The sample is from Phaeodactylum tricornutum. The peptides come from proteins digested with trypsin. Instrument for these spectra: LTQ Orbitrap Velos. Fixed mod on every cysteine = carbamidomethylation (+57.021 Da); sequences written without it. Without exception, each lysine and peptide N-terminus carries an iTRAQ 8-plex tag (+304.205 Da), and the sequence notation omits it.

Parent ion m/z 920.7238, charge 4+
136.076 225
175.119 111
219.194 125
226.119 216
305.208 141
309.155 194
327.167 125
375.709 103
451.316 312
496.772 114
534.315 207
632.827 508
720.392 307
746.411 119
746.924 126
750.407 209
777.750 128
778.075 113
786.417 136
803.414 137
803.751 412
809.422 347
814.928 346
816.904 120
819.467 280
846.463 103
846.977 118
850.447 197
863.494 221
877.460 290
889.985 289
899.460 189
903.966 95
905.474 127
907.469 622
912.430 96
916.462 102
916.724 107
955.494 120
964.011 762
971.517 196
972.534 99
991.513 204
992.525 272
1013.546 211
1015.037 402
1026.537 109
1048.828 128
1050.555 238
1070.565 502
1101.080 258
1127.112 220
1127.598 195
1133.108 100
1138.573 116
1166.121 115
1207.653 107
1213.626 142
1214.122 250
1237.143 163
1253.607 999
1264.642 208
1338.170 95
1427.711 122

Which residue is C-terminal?
That is arginine (R).

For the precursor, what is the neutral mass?
The value is 3678.866 Da, the product of (m/z − 1.00728) and 4.

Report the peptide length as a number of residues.
28 residues in total.

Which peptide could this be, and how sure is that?
AM(ox)QVLESQGYINVLNAGGYTDIVSNKDR
Assignment confidence: probable, 90%

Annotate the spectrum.
136.076 -> Y immonium | 175.119 -> y1 | 750.407 -> b4 | 786.417 -> y11²⁺ | 814.928 -> y12²⁺ | 819.467 -> y4-NH3 | 846.463 -> b5-NH3 | 850.447 -> y13²⁺ | 863.494 -> b5 | 907.469 -> y14²⁺ | 955.494 -> y15-NH3²⁺ | 964.011 -> y15²⁺ | 1013.546 -> y16²⁺ | 1070.565 -> y17²⁺ | 1127.112 -> y18²⁺ | 1237.143 -> y20²⁺ | 1264.642 -> b9 | 1427.711 -> b10

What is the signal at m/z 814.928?
That's y12²⁺ at m/z 814.928, in other words the last 12 residues (GGYTDIVSNKDR), charge 2+.

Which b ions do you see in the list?
b4, b5, b9 and b10.

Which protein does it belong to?
Rhodanese domain-containing protein (PTTT1_LOCUS23024, A0A8J9X2I1), residues 91 to 118.

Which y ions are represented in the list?
y1, y11, y12, y13, y14, y15, y16, y17, y18 and y20.